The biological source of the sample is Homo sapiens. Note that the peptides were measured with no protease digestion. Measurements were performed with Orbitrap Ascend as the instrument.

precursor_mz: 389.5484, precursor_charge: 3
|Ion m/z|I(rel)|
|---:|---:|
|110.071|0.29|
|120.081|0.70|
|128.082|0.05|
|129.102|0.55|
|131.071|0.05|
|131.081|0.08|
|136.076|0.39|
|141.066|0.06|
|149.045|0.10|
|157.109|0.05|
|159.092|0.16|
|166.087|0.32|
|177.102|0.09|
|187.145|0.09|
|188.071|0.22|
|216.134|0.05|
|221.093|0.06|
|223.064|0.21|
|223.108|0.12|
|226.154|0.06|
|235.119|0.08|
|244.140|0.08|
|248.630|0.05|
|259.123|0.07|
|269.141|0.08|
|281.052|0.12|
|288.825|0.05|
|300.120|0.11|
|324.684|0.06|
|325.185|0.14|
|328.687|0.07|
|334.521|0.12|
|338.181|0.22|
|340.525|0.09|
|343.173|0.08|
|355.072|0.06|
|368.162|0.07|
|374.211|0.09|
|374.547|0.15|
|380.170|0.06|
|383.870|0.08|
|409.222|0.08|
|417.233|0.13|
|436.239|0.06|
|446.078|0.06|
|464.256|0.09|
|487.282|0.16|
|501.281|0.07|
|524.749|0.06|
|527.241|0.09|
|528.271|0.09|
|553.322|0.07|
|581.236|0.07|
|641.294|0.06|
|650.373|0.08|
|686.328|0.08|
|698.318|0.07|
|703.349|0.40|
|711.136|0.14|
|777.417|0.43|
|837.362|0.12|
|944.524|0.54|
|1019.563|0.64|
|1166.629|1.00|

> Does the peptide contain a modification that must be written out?
The answer is no.

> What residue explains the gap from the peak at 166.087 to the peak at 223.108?
The interval measures 57.021 and matches glycine (G), residue mass 57.021.

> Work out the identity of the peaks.
166.09 = y1+, 223.11 = y2+, 244.14 = b2+, 703.35 = b6+, 944.52 = b8+, 501.28 = b9++, 686.33 = b6-NH3+, 343.17 = b6-H2O++, 464.26 = b8-NH3++, 383.87 = prec-NH3+++, 1166.63 = prec+, 120.08 = Imm-F

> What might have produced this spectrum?
RSSRSEIKGF, probability 0.99

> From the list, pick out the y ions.
y1 and y2.